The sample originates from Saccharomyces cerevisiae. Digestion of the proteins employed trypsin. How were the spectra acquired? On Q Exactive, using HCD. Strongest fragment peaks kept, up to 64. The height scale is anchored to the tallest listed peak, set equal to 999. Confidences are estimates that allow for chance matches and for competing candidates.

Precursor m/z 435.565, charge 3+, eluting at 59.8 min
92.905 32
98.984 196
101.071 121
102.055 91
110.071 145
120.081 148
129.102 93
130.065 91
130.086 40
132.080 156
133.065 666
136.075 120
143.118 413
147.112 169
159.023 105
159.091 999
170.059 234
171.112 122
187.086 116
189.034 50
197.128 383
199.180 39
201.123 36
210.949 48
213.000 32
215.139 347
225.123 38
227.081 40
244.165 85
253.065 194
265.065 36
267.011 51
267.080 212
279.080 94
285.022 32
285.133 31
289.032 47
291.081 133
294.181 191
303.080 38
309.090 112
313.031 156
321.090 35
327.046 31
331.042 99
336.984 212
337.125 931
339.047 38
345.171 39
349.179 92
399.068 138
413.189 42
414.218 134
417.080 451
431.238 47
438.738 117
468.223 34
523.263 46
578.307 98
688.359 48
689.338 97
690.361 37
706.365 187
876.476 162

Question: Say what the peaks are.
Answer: 101.07 Q immonium; 102.06 a1; 110.07 H immonium; 120.08 F immonium; 129.10 y1-H2O; 130.09 y1-NH3; 147.11 y1; 159.09 W immonium; 215.14 a2; 225.12 b2-H2O; 294.18 y2; 345.17 y5-NH3 2+; 413.19 internal-QFH; 431.24 y3; 438.74 y7 2+; 468.22 b4-H2O; 523.26 y8-NH3 2+; 578.31 y4; 689.34 y5-NH3; 706.37 y5; 876.48 y7

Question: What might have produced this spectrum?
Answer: ELWGLQFHFK
Est. probability: 99%